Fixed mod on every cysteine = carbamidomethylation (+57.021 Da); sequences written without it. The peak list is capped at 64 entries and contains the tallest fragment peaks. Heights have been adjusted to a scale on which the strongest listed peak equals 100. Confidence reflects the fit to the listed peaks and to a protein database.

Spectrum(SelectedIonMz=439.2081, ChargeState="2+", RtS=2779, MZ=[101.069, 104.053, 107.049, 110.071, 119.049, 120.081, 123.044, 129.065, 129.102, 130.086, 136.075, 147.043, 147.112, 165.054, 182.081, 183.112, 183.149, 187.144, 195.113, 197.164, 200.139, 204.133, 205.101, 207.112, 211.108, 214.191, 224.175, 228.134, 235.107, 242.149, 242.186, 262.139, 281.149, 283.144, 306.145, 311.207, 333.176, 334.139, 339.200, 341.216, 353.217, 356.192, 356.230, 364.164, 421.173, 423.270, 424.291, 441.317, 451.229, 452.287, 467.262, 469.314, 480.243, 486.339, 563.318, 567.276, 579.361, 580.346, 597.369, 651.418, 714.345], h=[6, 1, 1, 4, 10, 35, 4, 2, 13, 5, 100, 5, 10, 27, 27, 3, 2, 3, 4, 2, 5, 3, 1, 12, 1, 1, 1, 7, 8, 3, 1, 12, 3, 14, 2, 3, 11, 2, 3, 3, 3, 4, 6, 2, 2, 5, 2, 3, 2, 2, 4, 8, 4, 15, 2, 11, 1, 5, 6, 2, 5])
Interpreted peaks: {"120.081": "Imm-F", "129.102": "y(1)-H2O", "130.086": "y(1)-NH3", "136.075": "Imm-Y", "147.112": "y(1)", "207.112": "int. FS-CO", "235.107": "int. FS", "262.139": "y(2)", "283.144": "a(2)", "306.145": "int. SFA", "333.176": "y(3)", "334.139": "int. FAD", "421.173": "int. SFAD", "480.243": "y(4)", "567.276": "y(5)", "714.345": "y(6)"}
Sequence: YFSFADK, probability 0.99
Modified residues: none
Chemical formula: C43H56N8O12
Error: -0.1 ppm
Share of listed intensity explained: 54%
Cleavages seen: 6 of 6
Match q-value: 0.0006
Neutral mass: 876.402 Da
Residues the ladder does not order: none

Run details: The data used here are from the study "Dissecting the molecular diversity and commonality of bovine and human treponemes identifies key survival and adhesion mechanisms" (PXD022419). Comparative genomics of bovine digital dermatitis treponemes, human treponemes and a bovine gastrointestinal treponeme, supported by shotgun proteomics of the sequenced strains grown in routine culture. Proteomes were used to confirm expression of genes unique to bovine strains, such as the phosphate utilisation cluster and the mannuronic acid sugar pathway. Cell pellets lysed in SDS/DTT with heating and sonication, FASP digestion with trypsin, desalted; nanoLC on a 50 cm C18 column with a 90 min gradient; Q Exactive data-dependent top-10 HCD. Recorded for this sample: material: cell pellet. Cleavage enzyme: trypsin. What were the spectra measured on? Q Exactive.